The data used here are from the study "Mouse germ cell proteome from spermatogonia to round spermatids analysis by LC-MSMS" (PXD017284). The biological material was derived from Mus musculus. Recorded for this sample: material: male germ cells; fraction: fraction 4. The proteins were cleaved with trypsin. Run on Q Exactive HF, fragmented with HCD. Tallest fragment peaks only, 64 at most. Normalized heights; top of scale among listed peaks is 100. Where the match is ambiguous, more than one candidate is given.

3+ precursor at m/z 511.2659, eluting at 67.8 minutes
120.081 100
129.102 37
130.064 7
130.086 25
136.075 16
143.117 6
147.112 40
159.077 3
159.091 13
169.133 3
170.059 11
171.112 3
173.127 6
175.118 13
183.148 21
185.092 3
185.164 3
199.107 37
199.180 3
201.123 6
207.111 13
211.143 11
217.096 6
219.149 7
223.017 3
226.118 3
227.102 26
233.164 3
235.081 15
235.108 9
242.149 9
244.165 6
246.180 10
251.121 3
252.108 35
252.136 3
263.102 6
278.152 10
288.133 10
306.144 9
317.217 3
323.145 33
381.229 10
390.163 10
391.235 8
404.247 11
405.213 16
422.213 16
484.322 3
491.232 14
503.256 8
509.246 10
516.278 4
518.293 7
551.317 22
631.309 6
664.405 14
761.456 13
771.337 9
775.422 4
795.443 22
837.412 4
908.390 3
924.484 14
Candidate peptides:
- NHAVSFDPLFSAVK (secure, 99%)
Modifications: none
Monoisotopic mass: 1530.7831 Da
Mass error: -4.7 ppm
Bond coverage: 11 of 13
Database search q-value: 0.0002
Species: Mus musculus
Measured neutral mass: 1530.776 Da
Order not shown by the fragments: N1-H2, F6-D7
Interpreted peaks: 120.08 -> immonium F, 129.10 -> y1-H2O, 130.09 -> y1-NH3, 143.12 -> int. AV-CO, 147.11 -> y1, 159.08 -> int. SA, 171.11 -> int. AV, 183.15 -> int. PL-CO, 207.11 -> int. SF-CO, 211.14 -> int. PL, 217.10 -> int. SF-H2O, 235.08 -> b2-NH3, 235.11 -> int. SF, 246.18 -> y2, 252.11 -> b2, 263.10 -> int. FD, 288.13 -> int. FSA-H2O, 306.14 -> int. FSA, 317.22 -> y3, 323.15 -> b3, 381.23 -> y7 2+, 404.25 -> y4, 405.21 -> int. AVSF, 422.21 -> b4, 491.23 -> b5-H2O, 509.25 -> b5, 516.28 -> int. PLFSA, 551.32 -> y5, 664.41 -> y6, 761.46 -> y7, 771.34 -> b7